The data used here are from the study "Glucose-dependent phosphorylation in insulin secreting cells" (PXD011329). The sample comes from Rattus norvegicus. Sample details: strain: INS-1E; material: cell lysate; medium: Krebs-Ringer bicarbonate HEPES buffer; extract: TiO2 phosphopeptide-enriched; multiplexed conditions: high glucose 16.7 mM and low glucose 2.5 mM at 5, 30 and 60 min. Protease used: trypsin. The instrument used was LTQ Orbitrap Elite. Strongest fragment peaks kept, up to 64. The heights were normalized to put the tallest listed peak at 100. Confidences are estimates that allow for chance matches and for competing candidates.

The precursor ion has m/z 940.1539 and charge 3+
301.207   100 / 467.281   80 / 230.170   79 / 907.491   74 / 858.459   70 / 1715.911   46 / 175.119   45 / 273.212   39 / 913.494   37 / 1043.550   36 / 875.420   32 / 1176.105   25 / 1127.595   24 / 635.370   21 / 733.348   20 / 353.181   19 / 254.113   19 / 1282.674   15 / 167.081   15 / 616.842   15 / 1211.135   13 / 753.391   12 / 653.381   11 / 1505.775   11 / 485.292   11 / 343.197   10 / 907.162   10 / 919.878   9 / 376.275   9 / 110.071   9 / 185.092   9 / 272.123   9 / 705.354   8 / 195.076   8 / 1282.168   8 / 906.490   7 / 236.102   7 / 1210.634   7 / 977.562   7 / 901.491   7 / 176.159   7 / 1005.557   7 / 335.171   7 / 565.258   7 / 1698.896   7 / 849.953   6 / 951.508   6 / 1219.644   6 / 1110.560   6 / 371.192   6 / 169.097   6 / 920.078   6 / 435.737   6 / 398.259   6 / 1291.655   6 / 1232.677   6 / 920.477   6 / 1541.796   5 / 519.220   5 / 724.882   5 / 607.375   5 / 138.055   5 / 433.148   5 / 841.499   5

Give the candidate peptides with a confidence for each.
[TMT6plex]-APS[Phospho]PAPSSVPLGSEK[TMT6plex]PSSVSQDR (very strong, 99%)

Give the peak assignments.
mz,ion
175.12,y1 +R
875.42,y8
1232.68,y9 +K[TMT6plex]
616.84,y9++
724.88,y11++ +SE
1505.78,y12 +G
753.39,y12++
1715.91,y14 +PL
858.46,y14++
951.51,y16++ +SV
1043.55,y18++ +PS
1127.60,y20++ +PA
301.21,b1 +[TMT6plex]-A
398.26,b2 +P
565.26,b3 +S[Phospho]
733.35,b5 +PA
1698.90,y14-NH3
849.95,y14-NH3++
1210.63,y22-H3PO4++
467.28,b3-H3PO4
635.37,b5-H3PO4
906.49,b8-H3PO4
1005.56,b9-H3PO4
273.21,a1
705.35,a5
907.49,parent-H3PO4+++
167.08,internal-PS-H2O
169.10,internal-PA
185.09,internal-PS
254.11,internal-PSS-H2O
272.12,internal-PSS
353.18,internal-PAPS
371.19,internal-PSSV
433.15,internal-PS[Phospho]PA
841.50,internal-PLGSEK[TMT6plex]
230.17,intact tag
1211.14,y22-H3PO4++ iso1